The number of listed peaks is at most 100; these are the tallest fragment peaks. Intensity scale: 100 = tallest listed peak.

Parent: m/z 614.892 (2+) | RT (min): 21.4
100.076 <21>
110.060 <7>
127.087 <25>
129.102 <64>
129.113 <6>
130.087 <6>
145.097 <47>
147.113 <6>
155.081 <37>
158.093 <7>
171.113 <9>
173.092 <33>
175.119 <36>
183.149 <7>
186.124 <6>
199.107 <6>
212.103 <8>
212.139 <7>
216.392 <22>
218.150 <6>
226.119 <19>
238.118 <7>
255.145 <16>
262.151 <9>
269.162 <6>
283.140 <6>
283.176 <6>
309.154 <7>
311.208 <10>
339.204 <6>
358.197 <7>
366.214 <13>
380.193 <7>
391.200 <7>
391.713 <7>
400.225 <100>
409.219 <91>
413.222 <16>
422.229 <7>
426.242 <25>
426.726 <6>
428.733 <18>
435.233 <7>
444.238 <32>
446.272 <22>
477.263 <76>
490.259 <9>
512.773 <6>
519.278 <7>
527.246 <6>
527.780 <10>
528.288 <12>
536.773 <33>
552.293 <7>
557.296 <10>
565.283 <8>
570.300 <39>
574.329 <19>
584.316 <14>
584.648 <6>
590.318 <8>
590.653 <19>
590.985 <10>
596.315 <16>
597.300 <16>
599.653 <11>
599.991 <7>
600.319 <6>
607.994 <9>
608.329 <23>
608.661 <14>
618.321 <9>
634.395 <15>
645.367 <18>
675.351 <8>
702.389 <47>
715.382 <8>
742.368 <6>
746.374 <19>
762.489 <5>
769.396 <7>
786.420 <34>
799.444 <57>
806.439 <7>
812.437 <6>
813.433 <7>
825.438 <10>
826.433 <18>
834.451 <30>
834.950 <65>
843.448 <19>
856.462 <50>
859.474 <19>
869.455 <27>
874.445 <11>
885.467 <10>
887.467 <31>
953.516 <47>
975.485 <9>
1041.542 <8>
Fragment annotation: 129.102 y1-18, 130.087 y1-17, 147.113 y1, 226.119 b3, 311.208 a4, 339.204 b4, 634.395 y6, 762.489 y7
Proposed sequence: AGPIKKPPPPVK - probable, 90%
PTMs: none
Molecular formula: C59H101N15O13
Theoretical neutral mass: 1227.7703 Da
Explained intensity: 7%
Bonds covered: 5 of 11
Residues the ladder does not order: A1-P3, P7-V11
Probably mixed in: ATGGNRTKTPGPGAQSALR (3+, m/z 614.00): 173.092 b2, 175.119 y1, 446.272 y4, 574.329 y5, 645.367 y6, 702.389 y7, 786.420 b8, 799.444 y8, 856.462 y9, 887.467 b9, 953.516 y10, 1041.542 b11

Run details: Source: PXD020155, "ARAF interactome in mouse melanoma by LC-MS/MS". Sample from Mus musculus. The sample: strain: NRAS-mutated mouse melanoma cells; material: cultured melanoma cells; medium: HAM F-12 with 10% fetal bovine serum; extract: anti-ARAF immunoprecipitation, on-bead tryptic digest. Protein cleavage by trypsin. Which instrument and fragmentation? Q Exactive HF-X and HCD.